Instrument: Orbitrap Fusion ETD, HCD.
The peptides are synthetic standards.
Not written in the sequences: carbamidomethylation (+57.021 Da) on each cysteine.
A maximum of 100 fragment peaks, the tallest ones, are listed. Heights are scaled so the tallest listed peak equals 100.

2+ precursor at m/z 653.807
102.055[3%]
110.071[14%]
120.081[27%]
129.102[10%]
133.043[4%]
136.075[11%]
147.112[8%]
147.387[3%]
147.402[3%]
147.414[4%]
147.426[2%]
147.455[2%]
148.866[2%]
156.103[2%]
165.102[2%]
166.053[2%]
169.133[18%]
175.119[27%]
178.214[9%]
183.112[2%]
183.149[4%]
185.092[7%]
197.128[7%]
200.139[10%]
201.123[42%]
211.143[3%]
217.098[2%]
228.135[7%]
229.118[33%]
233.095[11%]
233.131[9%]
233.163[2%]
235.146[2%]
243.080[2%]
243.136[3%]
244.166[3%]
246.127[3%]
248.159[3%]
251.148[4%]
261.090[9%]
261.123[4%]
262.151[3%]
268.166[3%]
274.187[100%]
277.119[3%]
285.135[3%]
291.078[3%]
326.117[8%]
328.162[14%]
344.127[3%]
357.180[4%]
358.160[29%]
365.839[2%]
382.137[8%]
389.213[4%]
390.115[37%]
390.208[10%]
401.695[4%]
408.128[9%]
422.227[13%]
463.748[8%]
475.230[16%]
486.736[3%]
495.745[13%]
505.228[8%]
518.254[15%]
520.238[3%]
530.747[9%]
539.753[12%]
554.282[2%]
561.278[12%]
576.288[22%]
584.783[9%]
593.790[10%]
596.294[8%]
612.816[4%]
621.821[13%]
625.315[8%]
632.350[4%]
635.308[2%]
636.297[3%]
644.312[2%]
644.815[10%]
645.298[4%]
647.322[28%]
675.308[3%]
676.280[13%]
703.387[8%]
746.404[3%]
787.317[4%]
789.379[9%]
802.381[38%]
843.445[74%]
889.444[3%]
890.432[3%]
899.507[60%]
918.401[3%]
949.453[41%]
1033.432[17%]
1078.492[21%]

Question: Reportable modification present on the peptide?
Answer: Yes, the peptide carries deamidation on N1.

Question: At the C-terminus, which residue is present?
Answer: R, arginine.

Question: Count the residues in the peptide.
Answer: 10 residues.

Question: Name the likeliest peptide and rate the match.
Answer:
1. N[+0.9840]LEFFHEDVR	0.99

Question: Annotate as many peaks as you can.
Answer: 274.19 = y2, 201.12 = a2, 949.45 = y7, 802.38 = y6, 229.12 = b2, 358.16 = b3, 120.08 = imm. F, 175.12 = y1, 1078.49 = y8, 1033.43 = b8, 475.23 = y7 2+, 518.25 = y4, 110.07 = imm. H, 328.16 = y5 2+, 539.75 = y8 2+, 390.21 = internal-LEF, 530.75 = y8-H2O 2+, 382.14 = internal-HED, 596.29 = y9 2+, 505.23 = b4, 389.21 = y3, 401.70 = y6 2+, 645.30 = parent-NH3 2+, 102.06 = imm. E, 918.40 = b7, 285.14 = internal-FH, 243.14 = internal-LE, 277.12 = internal-EF

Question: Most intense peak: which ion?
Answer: Peak at m/z 274.187, assigned y2: the last 2 residues (VR), charge 1+.

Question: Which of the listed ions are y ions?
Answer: y1, y2, y3, y4, y5, y6, y7, y8 and y9.

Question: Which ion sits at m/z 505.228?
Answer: m/z 505.228 is due to b4, that is, the first 4 residues (NLEF), charge 1+.

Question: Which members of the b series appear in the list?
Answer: b2, b3, b4, b7 and b8.